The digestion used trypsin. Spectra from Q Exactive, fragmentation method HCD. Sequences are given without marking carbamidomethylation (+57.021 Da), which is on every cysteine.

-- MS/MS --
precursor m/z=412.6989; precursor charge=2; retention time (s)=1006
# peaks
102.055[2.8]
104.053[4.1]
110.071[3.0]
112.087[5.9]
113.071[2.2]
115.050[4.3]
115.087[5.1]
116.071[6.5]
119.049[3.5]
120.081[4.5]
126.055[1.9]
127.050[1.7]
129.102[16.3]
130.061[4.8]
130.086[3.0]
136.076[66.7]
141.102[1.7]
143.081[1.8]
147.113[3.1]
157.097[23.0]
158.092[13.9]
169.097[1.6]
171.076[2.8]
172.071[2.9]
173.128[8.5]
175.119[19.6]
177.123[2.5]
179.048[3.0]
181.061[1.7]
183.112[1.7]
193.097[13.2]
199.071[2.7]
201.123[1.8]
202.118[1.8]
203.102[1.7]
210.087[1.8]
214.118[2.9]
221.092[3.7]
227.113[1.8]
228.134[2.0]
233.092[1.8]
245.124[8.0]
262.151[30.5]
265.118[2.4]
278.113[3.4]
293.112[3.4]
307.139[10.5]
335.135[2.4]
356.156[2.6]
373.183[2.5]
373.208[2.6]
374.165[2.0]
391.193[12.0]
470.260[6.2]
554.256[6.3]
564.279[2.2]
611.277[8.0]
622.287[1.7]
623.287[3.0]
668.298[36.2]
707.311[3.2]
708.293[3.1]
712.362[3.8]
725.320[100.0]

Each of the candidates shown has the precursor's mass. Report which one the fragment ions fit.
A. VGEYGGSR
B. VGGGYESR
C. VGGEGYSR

Choose B, VGGGYESR.

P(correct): 99%
Annotated peaks:
mz,ion
175.119,y1
262.151,y2
391.193,y3
554.256,y4
611.277,y5
668.298,y6
725.320,y7
157.097,b2
214.118,b3
158.092,y1-NH3
245.124,y2-NH3
373.183,y3-H2O
374.165,y3-NH3
707.311,y7-H2O
708.293,y7-NH3
129.102,a2
115.050,internal GG
172.071,internal GGG
193.097,internal GY-CO
221.092,internal GY
265.118,internal YE-CO
278.113,internal GGY
293.112,internal YE
335.135,internal GGGY
102.055,imm(E)
112.087,imm(R-NH3)
136.076,imm(Y)